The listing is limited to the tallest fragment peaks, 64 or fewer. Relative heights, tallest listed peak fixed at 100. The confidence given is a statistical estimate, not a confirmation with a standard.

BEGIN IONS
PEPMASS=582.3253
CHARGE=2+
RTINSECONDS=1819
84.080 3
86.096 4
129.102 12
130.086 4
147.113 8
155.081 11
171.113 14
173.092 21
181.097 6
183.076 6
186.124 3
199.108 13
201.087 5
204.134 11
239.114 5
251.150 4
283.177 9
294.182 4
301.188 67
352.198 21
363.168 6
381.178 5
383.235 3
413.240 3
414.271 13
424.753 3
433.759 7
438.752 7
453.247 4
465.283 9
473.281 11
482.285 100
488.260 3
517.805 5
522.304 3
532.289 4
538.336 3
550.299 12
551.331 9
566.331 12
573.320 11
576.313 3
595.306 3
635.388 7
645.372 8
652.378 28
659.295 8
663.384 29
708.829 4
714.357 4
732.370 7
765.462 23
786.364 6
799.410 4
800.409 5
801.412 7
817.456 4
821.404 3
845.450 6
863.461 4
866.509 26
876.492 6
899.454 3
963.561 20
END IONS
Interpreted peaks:
- imm K-17, 84.080
- imm L/I, 86.096
- y1-18, 129.102
- y1-17, 130.086
- y1, 147.113
- internal PG, 155.081
- internal PT-28, 171.113
- a2, 173.092
- internal PT-18, 181.097
- b2-18, 183.076
- y2-18, 186.124
- internal PT, 199.108
- b2, 201.087
- y2, 204.134
- internal TH, 239.114
- internal HL, 251.150
- y3-18, 283.177
- y3, 301.188
- internal ITH, 352.198
- b4-18, 381.178
- y7^2, 383.235
- internal PTIT, 413.240
- y4, 414.271
- y8-18^2, 424.753
- y8^2, 433.759
- internal TITH, 453.247
- internal ITHL, 465.283
- y9-18^2, 473.281
- y9^2, 482.285
- y10^2, 517.805
- internal PTITH, 550.299
- y5, 551.331
- parent-18^2, 573.320
- b6-18, 595.306
- y6, 652.378
- internal PTITHL, 663.384
- b7-18, 732.370
- y7, 765.462
- b8-18, 845.450
- b8, 863.461
- y8, 866.509
- y9, 963.561
Plausible peptides:
1) EAPTITHLPGK | 99%
PTMs: none
Formula: C52H86N14O16
Calculated mass: 1162.6346 Da
Precursor error: +1.2 ppm
Intensity explained: 83%
Backbone bonds with an ion: 10 of 10
Source protein: Uncharacterized protein (KIW84_054683, A0A9D4WWG7)
Organism: Pisum sativum
Observed mass: 1162.636 Da
Order taken from the database: none

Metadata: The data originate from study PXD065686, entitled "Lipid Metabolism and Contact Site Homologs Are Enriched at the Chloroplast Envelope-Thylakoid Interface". The biological material was derived from Lathyrus oleraceus. Digestion enzyme: trypsin. Measurements were performed with Orbitrap Eclipse as the instrument.